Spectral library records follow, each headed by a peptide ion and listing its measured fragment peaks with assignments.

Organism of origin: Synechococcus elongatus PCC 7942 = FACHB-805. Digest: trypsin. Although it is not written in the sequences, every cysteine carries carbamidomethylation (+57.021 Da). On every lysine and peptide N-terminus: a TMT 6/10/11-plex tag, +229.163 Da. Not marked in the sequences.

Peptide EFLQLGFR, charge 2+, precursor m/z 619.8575
110.072 30
112.087 9 R-NH3 immonium
115.087 8
116.071 6
120.081 57 F immonium
136.076 31
158.093 14 y1-NH3
159.092 9
171.149 11
173.150 6
175.119 46 y1
177.103 7
186.153 7
188.160 6
199.144 8
214.640 19
230.170 89 intact tag
247.161 9
248.181 91
272.173 11
273.212 9
301.207 13
331.218 8 a1
359.213 11 b1
373.315 15
374.299 24
376.276 22
377.239 13
400.230 15
414.291 16
428.273 11
433.297 10
458.281 8
463.308 6
485.329 6
494.343 13
494.370 100
506.282 19 b2
529.319 27
571.366 6
572.324 7
598.354 11
598.689 8
599.373 7
609.312 8
630.366 6
637.355 6
642.402 8
658.361 56
725.403 6
743.450 7
747.425 23 b4
771.445 47
807.449 7
824.472 7
870.514 25
880.505 11 y7
917.531 8 b6
923.539 7
969.582 9
1080.585 9
1081.584 22
1083.593 17
1084.593 20
Match probability: 99%

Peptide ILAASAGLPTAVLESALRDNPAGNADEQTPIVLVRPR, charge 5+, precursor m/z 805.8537
110.072 18
120.081 26
136.076 42
171.113 18 internal-GL
175.119 19 y1
181.097 18 internal-PT-H2O
183.150 17 internal-LP-CO
199.108 15 internal-PT
201.124 8
211.144 9 internal-LP
213.087 9
226.119 8 internal-PAG
227.103 12
229.119 10
230.171 37 intact tag
248.181 47
252.135 18 internal-PTA-H2O
268.166 8 internal-GLP
270.145 19 internal-PTA
272.172 8 y2
326.171 9
334.221 12
341.219 11
343.255 14 b1
369.214 11 internal-GLPT
369.740 11
376.276 27
448.758 9
456.339 12 b2
475.319 12 y8++
484.277 8
489.360 11
527.376 20 b3
544.366 16
598.413 21 b4
600.357 14
635.385 13
654.393 20 y11++
662.407 9
667.435 18 b5-H2O
685.445 21 b5
713.439 11
717.470 11
733.445 20
743.947 10
756.482 13 b6
813.504 100 b7
826.525 10
830.447 8 y23+++
830.555 9
873.459 10 y24+++
896.510 10
911.155 19 y25+++
926.588 35 b8
932.605 11 y8-NH3
944.177 12 y26+++
945.583 17
949.630 18 y8
967.546 10
967.857 9 y27+++
1001.539 10 y28+++
1028.219 11
1033.891 34 y29+++
1101.673 11
Match probability: 99%

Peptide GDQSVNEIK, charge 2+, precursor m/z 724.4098
110.072 7
159.998 18
173.150 6
175.119 7
176.096 4
177.099 5
186.124 9
212.662 37
212.671 23
229.166 4
230.162 6
230.170 100 intact tag
238.179 6
244.178 4
245.181 91
247.178 5
247.197 5
248.181 68
287.192 9 b1
302.426 8
304.218 4
369.242 12
370.245 23
376.276 43 y1
393.233 6
402.219 43 b2
414.271 8
489.359 19 y2
502.283 4 a3
506.318 6
530.277 14 b3
545.333 12
546.337 17
547.340 55
565.350 12
565.380 6
589.311 5 a4
609.348 7
609.401 9
617.309 16 b4
643.433 5
688.383 12 a5
710.931 6
715.408 11 parent-H2O++
715.899 18 parent-NH3++
716.378 11 b5
732.445 13 y4
830.421 18 b6
831.514 8 y5
918.550 5 y6
931.466 8 a7
959.464 38 b7
1046.606 13 y7
1072.547 13 b8
1086.887 5
1118.631 5
1173.735 4
1234.733 5
1273.665 5
1275.678 9
1289.715 5
1290.695 16
1291.696 19
1293.697 58
Match probability: 99%

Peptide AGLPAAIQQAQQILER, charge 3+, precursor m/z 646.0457
110.072 15
120.081 17
136.076 22
155.082 7
158.093 8 y1-NH3
173.129 6
175.119 59 y1
200.103 10
211.766 21
230.170 100 intact tag
239.114 9
240.098 13
242.150 14
248.181 33
257.125 12
284.686 11
301.207 7 b1
304.162 11 y2
311.135 9
328.162 11 internal-QQA
349.244 28
358.229 17 b2
376.277 15
377.239 82
393.234 10
417.246 17 y3
430.278 6
433.298 12
439.195 7
443.319 19 a3
462.328 18
471.313 75 b3
490.323 51
504.334 9
506.319 13
521.371 15
530.328 9 y4
549.360 8
559.345 42
577.355 12
611.408 11 a5
616.366 9
618.381 26
628.366 41
635.360 32
639.403 74 b5
658.389 9 y5
660.367 9
682.446 19 a6
710.440 97 b6
748.444 15
786.448 17 y6
789.409 7
802.450 9
817.466 20
823.524 18 b7
835.477 19
857.484 33 y7
860.448 17
968.517 9 y8-NH3
985.544 25 y8
988.511 6
1096.574 12 y9-NH3
1113.601 19 y9
Match probability: 99%

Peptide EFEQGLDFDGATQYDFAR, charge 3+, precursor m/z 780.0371
110.072 27
112.088 8 R-NH3 immonium
115.087 9
120.081 100 F immonium
136.076 18 Y immonium
143.118 16 internal-GL-CO
158.093 11 y1-NH3
171.113 14 internal-GL
175.119 61 y1
183.150 9
197.129 10
227.103 8
230.114 10 internal-TQ
230.171 63 intact tag
231.098 8
235.108 21 internal-DF-CO
242.150 11
243.134 10
246.156 11 y2
248.181 81
258.109 10 internal-EQ
263.103 12 internal-DF
338.208 11
359.213 16 b1
374.260 14
376.276 20
388.258 13
393.225 31 y3
479.329 20
493.327 14
506.282 22 b2
508.252 10 y4
519.289 15
543.850 15
547.318 8
594.374 10
605.350 13
607.330 11 a3
608.371 40
624.358 16
634.313 10
635.324 38 b3
643.890 46
665.352 9
671.315 18 y5
693.424 21
723.426 11
728.943 18
729.384 16
736.390 17
753.418 12
763.382 23 b4
799.375 11 y6
820.404 46 b5
835.456 13
852.472 23
878.437 17
900.421 22 y7
933.487 11 b6
965.553 15
1028.480 27 y9
1048.516 29 b7
1093.600 8
1143.508 12 y10
Match probability: 99%